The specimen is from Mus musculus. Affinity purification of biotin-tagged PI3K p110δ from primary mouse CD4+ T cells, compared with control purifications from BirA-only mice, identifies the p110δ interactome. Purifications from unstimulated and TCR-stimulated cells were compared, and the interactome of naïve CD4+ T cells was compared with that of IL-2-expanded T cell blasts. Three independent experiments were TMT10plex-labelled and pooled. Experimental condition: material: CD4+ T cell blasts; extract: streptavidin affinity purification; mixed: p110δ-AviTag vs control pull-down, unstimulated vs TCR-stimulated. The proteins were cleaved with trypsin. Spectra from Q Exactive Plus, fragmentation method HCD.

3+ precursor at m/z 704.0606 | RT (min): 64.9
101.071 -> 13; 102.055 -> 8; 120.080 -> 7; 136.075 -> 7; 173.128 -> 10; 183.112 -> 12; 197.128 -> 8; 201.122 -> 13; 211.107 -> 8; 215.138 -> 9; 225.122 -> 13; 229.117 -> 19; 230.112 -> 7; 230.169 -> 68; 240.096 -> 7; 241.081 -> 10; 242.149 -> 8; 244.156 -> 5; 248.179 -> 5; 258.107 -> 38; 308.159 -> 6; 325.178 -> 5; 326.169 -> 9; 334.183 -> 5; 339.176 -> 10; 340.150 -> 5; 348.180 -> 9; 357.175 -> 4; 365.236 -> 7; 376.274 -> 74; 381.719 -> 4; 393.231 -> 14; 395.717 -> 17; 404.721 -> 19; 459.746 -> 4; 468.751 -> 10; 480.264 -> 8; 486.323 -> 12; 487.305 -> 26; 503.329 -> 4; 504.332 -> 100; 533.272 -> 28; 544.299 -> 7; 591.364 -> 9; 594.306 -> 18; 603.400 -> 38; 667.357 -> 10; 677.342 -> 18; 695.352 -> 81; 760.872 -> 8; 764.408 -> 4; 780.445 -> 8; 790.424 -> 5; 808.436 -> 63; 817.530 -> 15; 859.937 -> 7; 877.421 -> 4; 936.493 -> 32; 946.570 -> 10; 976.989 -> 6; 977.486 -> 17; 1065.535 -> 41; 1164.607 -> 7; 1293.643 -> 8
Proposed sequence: [TMT6plex]-YSNTLQEVELTVQK[TMT6plex]
Match probability: 99%
PTMs: a TMT 6/10/11-plex tag on the N-terminus and a TMT 6/10/11-plex tag on K14 | Chemical formula: C88[13C]8H158N20[15N]2O30 | Theoretical neutral mass: 2109.1723 Da | Mass error: -5.9 ppm | Intensity explained: 78% | Species: Mus musculus | Neutral mass: 2109.160 Da | Order not shown by the fragments: L10-T11
Annotation:
  376.27 y1
  504.33 y2
  603.40 y3
  817.53 y5
  946.57 y6
  393.23 b1
  480.26 b2
  594.31 b3
  695.35 b4
  808.44 b5
  936.49 b6
  1065.54 b7
  1164.61 b8
  1293.64 b9
  486.32 y2-H2O
  487.31 y2-NH3
  244.16 y2-NH3++
  677.34 b4-H2O
  790.42 b5-H2O
  365.24 a1
  667.36 a4
  780.45 a5
  173.13 int. TV-CO
  183.11 int. TV-H2O
  197.13 int. TL-H2O
  201.12 int. TV
  211.11 int. EV-H2O
  215.14 int. TL
  229.12 int. EV
  230.11 int. QE-CO
  240.10 int. QE-H2O
  242.15 int. LQ
  258.11 int. QE
  357.18 int. QEV
  101.07 imm(Q)
  102.06 imm(E)
  136.08 imm(Y)
  230.17 whole tag